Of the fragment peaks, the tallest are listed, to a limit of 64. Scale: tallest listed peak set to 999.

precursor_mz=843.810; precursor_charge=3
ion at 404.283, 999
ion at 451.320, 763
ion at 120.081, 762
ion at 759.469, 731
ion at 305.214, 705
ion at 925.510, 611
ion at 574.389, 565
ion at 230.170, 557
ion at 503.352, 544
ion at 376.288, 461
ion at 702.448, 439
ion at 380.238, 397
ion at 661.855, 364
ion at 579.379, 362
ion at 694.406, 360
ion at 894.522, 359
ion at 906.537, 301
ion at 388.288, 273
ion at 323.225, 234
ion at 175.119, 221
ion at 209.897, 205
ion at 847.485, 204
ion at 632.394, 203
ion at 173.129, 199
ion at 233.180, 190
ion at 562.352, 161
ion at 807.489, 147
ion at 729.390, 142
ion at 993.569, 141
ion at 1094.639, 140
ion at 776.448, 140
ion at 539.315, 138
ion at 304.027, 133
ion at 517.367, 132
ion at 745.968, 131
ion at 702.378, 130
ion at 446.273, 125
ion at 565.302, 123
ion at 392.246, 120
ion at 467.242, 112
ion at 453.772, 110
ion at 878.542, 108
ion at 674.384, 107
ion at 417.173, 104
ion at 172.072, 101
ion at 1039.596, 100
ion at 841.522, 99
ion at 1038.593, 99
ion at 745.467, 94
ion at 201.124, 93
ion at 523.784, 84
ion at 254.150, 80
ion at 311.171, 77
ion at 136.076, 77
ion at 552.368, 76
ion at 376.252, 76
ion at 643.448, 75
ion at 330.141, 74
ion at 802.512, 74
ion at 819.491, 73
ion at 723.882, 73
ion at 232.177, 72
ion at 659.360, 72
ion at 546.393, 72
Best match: (tmtpro)-VVAQGFSSANGITVSLDQK(tmtpro) 99%
PTMs: a TMTpro tag on the N-terminus and a TMTpro tag on K19
Elemental formula: C99[13C]14H187N25[15N]4O35
Theoretical neutral mass: 2528.4095 Da
Matched intensity: 58%
Backbone bonds with an ion: 13 of 18
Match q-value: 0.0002
Source protein: Serum paraoxonase/lactonase 3 (Pon3, Q68FP2)
Annotation: 120.081 (imm. F), 172.072 (int NG), 173.129 (int TV-CO), 201.124 (int TV), 305.214 (cleaved tag), 330.141 (int SANG), 376.288 (a1), 404.283 (b1), 451.320 (y1), 503.352 (b2), 539.315 (y7-NH3++), 546.393 (a3), 562.352 (y2-NH3), 574.389 (b3), 579.379 (y2), 694.406 (y3), 702.448 (b4), 759.469 (b5), 807.489 (y4), 878.542 (a6), 894.522 (y5), 906.537 (b6), 993.569 (b7), 1094.639 (y7)
Apparently also in the isolation window: (tmtpro)-VLDSGAPIK(tmtpro)IPVGPETLGR, 3+, precursor 843.18. Ions: 175.119 (y1), 446.273 (y4), 517.367 (b2), 632.394 (b3), 729.390 (y7), 776.448 (b5), 847.485 (b6), 925.510 (y9), 1038.593 (y10)

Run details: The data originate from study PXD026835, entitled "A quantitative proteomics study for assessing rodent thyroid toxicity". The sample originates from Rattus norvegicus. Recorded for this sample: strain: Wistar (RjHan:WI), male; material: liver; fraction: 1. The sample was digested using trypsin. MS instrument: Q Exactive HF | fragmentation: HCD.